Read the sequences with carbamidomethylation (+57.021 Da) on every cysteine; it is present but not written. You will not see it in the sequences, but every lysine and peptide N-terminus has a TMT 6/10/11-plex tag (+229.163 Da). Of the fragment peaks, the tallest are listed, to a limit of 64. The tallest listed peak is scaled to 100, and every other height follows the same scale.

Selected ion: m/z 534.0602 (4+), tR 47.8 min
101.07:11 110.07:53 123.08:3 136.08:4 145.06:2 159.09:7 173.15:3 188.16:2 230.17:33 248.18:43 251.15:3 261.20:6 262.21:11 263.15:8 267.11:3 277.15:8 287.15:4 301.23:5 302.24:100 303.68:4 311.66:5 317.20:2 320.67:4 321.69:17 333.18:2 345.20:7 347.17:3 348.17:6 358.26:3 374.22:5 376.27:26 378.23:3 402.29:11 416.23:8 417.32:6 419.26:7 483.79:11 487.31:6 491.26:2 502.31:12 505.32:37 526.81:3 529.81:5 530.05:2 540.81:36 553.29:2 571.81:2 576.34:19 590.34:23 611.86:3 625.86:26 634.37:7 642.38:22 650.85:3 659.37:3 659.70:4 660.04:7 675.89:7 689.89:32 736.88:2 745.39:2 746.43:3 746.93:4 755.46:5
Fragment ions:
imm H: 110.07
y(2): 505.32
b(5)^2: 540.81
whole tag: 230.17
b(8)^2: 689.89
b(7)^2: 625.86
y(1): 376.27
b(6)^2: 590.34
y(3): 642.38
y(3)^2: 321.69
imm Q: 101.07
b(4)^2: 483.79
b(3)^2: 419.26
y(2)-H2O: 487.31
y(4): 755.46
precursor-NH3^4: 529.81
b(9)^2+i: 746.93
imm Y: 136.08
b(9)^2: 746.43
y(4)^2: 378.23
internal-HE: 267.11
y(1)-H2O: 358.26
internal-LH: 251.15
b(1): 317.20
precursor-NH3^4+i: 530.05
Ranked matches:
- SYKENVAQLHEK, 99%
Modified residues: only the fixed ones
Theoretical neutral mass: 2132.2198 Da
Explained intensity: 52%
Backbone bonds with an ion: 10 of 11
Protein's organism: Mus musculus
Observed mass: 2132.212 Da

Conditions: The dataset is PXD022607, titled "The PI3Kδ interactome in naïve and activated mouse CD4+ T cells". The sample is from Mus musculus. Recorded for this sample: material: CD4+ T cell blasts; extract: streptavidin affinity purification; mixed: p110δ-AviTag vs control pull-down, unstimulated vs TCR-stimulated. Enzymatic digestion was performed using trypsin. MS/MS on Q Exactive Plus, fragmentation by HCD.